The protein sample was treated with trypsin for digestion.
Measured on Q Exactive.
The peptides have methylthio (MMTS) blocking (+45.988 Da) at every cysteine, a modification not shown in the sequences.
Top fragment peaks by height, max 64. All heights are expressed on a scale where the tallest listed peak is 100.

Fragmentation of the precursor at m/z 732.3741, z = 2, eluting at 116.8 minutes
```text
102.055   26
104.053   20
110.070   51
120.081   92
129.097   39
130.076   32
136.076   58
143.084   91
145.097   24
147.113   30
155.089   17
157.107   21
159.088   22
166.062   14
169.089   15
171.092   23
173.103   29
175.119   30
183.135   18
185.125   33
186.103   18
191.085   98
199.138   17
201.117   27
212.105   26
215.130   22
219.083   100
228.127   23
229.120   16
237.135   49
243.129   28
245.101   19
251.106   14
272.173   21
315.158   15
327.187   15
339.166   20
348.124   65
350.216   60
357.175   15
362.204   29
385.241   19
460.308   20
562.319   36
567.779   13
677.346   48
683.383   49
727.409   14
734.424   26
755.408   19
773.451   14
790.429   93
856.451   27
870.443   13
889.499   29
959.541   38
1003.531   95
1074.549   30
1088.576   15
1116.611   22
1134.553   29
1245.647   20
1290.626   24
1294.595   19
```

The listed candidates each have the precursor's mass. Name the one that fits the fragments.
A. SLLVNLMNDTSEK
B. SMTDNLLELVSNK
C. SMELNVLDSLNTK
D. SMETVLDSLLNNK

Answer: C, SMELNVLDSLNTK.

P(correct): 99%
Labelled peaks: 102.055 (imm E) | 104.053 (imm M) | 147.113 (y1+) | 191.085 (a2+) | 219.083 (b2+) | 339.166 (int. ELN-H2O) | 348.124 (b3+) | 357.175 (int. ELN) | 362.204 (y3+) | 562.319 (y5+) | 677.346 (y6+) | 790.429 (y7+) | 889.499 (y8+) | 1003.531 (y9+) | 1116.611 (y10+) | 1245.647 (y11+)